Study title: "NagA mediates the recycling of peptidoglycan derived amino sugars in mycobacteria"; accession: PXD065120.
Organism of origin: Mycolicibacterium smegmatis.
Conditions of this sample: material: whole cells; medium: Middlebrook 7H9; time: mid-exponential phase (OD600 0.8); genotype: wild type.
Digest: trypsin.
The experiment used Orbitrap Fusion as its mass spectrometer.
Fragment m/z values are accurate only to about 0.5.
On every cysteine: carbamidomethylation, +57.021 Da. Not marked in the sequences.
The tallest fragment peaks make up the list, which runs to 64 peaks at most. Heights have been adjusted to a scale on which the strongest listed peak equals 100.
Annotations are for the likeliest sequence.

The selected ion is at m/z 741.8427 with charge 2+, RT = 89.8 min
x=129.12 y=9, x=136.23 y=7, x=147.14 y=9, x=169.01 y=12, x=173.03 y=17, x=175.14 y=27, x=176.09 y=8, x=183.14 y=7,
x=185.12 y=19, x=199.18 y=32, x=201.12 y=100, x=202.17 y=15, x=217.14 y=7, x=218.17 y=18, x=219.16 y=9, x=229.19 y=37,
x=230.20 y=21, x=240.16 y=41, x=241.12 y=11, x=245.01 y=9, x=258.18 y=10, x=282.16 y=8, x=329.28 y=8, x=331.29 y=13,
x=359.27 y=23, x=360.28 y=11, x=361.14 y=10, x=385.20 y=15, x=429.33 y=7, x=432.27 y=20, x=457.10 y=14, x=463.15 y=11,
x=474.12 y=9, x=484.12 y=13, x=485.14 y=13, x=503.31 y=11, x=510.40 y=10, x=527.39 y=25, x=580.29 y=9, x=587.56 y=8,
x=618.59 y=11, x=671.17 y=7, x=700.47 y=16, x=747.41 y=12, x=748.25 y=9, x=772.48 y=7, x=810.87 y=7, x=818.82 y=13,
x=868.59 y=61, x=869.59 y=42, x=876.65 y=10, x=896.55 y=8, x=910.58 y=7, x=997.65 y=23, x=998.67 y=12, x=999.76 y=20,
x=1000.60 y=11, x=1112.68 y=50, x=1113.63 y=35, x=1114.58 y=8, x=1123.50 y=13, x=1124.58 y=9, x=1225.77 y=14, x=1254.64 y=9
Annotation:
147.14	y1
218.17	y2
331.29	y3
432.27	y4
503.31	y5
747.41	y7
1123.50	y10
1254.64	y11
229.19	b2
474.12	b4
129.12	y1-H2O
457.10	b4-NH3
201.12	a2
1124.58	y10 isotope
Top candidate: DIMNDFEDATIAK
Confidence in the match: very high, 99%
Mods: none
Chemical formula: C63H99N15O24S
Precursor error: +0.0 ppm
Share of listed intensity explained: 26%
Backbone bonds with an ion: 9 of 12
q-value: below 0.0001
Observed mass: 1481.671 Da
Order not shown by the fragments: D1-I2, D5-F6, E7-D8